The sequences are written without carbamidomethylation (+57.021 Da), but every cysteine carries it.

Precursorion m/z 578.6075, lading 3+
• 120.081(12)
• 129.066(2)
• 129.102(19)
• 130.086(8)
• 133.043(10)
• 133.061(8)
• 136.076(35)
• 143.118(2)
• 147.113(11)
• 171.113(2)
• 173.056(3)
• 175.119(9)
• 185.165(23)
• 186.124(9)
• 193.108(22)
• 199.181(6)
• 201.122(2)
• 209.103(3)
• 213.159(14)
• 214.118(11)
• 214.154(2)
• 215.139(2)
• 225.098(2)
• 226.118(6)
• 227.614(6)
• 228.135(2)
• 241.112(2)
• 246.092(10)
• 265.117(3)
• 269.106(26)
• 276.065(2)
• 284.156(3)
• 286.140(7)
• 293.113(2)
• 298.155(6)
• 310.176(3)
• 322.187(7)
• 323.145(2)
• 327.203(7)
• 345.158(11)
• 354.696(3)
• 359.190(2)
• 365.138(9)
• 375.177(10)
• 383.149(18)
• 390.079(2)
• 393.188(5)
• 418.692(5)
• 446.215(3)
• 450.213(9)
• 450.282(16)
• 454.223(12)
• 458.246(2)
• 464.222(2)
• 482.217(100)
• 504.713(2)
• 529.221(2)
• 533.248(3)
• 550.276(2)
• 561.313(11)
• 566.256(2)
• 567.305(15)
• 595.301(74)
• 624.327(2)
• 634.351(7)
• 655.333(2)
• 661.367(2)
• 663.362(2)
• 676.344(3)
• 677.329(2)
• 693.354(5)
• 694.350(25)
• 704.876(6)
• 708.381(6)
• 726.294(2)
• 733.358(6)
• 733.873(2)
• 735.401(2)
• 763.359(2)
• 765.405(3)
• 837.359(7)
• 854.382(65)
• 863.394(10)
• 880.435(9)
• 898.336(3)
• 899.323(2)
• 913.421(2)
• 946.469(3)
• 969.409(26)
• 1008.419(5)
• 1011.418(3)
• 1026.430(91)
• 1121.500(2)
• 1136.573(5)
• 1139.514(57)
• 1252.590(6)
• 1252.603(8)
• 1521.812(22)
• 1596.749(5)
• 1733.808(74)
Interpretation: HMNVILGDCDEFRK
Estimated confidence: 99%
Molecular formula: C73H116N22O23S2 | Monoisotopic mass: 1732.8025 Da | Mass error: -1.1 ppm | Intensity explained: 76% | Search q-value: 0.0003 | Stretches of unproven order: D10-E11, F12-R13
Annotation:
m/z 120.081: imm(F)
m/z 129.102: y1-H2O
m/z 130.086: y1-NH3
m/z 133.043: imm(C(cam))
m/z 143.118: int LG-CO
m/z 147.113: y1
m/z 171.113: int LG
m/z 173.056: int GD
m/z 185.165: int VI-CO
m/z 186.124: int NV-CO
m/z 213.159: int VI
m/z 214.118: int NV
m/z 241.112: a2
m/z 246.092: int MN
m/z 269.106: b2
m/z 276.065: int DC
m/z 286.140: int LGD
m/z 298.155: b5++
m/z 327.203: int NVI
m/z 345.158: int MNV
m/z 354.696: b6++
m/z 365.138: b3-H2O
m/z 383.149: b3
m/z 418.692: y6-H2O++
m/z 450.282: y3
m/z 454.223: a4
m/z 458.246: int MNVI
m/z 482.217: b4
m/z 504.713: y8-H2O++
m/z 561.313: y4-H2O
m/z 567.305: a5
m/z 595.301: b5
m/z 677.329: y5-NH3
m/z 694.350: y5
m/z 708.381: b6
m/z 733.358: y12++
m/z 765.405: b7
m/z 837.359: y6-NH3
m/z 854.382: y6
m/z 880.435: b8
m/z 969.409: y7
m/z 1008.419: y8-H2O
m/z 1026.430: y8
m/z 1121.500: y9-H2O
m/z 1139.514: y9
m/z 1252.603: y10
m/z 1596.749: y13
m/z 1733.808: prec

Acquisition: Source species: Nematostella vectensis. Protease: trypsin. Analysis was carried out on Q Exactive. The peak lists were processed by MaxQuant, which moves fragments of known charge to their 1+ m/z.